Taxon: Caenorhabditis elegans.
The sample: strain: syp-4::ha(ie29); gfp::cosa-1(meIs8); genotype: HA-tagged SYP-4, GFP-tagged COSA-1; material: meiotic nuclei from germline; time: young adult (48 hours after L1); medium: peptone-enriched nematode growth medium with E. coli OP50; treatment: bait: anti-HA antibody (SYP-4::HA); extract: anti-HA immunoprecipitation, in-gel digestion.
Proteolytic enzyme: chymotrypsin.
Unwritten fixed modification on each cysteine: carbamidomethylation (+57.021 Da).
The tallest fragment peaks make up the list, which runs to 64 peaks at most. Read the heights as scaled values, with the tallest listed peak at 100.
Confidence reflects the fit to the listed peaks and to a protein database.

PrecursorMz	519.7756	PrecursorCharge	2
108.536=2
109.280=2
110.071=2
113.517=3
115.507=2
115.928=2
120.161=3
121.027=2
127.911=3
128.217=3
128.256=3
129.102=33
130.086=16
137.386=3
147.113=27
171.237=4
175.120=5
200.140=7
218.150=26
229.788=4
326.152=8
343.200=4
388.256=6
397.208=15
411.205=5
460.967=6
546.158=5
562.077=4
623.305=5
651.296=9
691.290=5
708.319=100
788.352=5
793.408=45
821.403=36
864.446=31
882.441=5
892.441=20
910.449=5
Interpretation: RHNNEGLAK
Assignment confidence: high
Mods: none | Molecular formula: C42H71N17O14 | Precursor mass error: +0.0 ppm | Cleavages seen: 5 of 8 | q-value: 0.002 | From protein: Peptidase M3A/M3B catalytic domain-containing protein (eelo-2, O62512) | Residues: 336-344 | Cleavage: one end was not made by the enzyme | Residues the ladder does not order: H2-E5
Annotation:
m/z 110.071: Imm-H
m/z 129.102: y1-H2O
m/z 130.086: y1-NH3
m/z 147.113: y1
m/z 200.140: y2-H2O
m/z 218.150: y2
m/z 326.152: b5(2+)
m/z 388.256: y4
m/z 411.205: b7(2+)
m/z 623.305: a5
m/z 651.296: b5
m/z 691.290: b6-NH3
m/z 708.319: b6
m/z 793.408: a7
m/z 821.403: b7
m/z 864.446: a8
m/z 882.441: y8
m/z 892.441: b8